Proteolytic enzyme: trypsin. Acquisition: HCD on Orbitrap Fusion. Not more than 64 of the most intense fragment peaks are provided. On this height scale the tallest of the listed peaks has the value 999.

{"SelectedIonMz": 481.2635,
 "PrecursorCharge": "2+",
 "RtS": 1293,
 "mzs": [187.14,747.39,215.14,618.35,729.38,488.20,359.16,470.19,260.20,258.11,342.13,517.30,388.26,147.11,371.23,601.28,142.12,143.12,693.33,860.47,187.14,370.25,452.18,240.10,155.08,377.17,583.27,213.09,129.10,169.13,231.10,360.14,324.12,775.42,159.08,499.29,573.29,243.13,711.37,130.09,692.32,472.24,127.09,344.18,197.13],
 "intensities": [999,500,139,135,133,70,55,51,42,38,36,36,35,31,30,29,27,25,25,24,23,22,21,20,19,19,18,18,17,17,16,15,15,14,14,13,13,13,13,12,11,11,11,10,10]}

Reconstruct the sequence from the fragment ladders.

The neutral mass is 960.512 Da for the 2+ precursor at m/z 481.2635.

Stepping through the y ions from the C-terminus, beginning from water plus a proton (19.018):
y1 147.11: +128.09 = K
y2 260.20: +113.09 = L/I
y3 388.26: +128.06 = Q
y4 517.30: +129.04 = E
y5 618.35: +101.05 = T
y6 747.39: +129.04 = E
y7 860.47: +113.08 = L/I
Between the last y ion and the whole peptide (MH+): 101.05 = T

b ladder, starting at 1.007 for a proton, read from the N-terminus:
b2 215.14: +214.13 = possibly L/I + T
b3 344.18: +129.04 = E

The peptide assignment is TIETEQIK, for which the calculated mass is 960.513 Da. The masses do not tell L from I, so that choice is not read from the ladders.

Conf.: 99%
Peak labels: y1-H2O 129.10, y1-NH3 130.09, y1 147.11, a2 187.14, b2-H2O 197.13, int ET-H2O 213.09, b2 215.14, int ET 231.10, int EQ-H2O 240.10, int IE 243.13, int EQ 258.11, y2 260.20, int ETE-H2O 342.13, b3 344.18, int TEQ 359.16, int ETE 360.14, y3-H2O 370.25, y3-NH3 371.23, y3 388.26, int TEQI 472.24, int ETEQ 488.20, y4-H2O 499.29, y4 517.30, y5 618.35, y6-H2O 729.38, y6 747.39, y7 860.47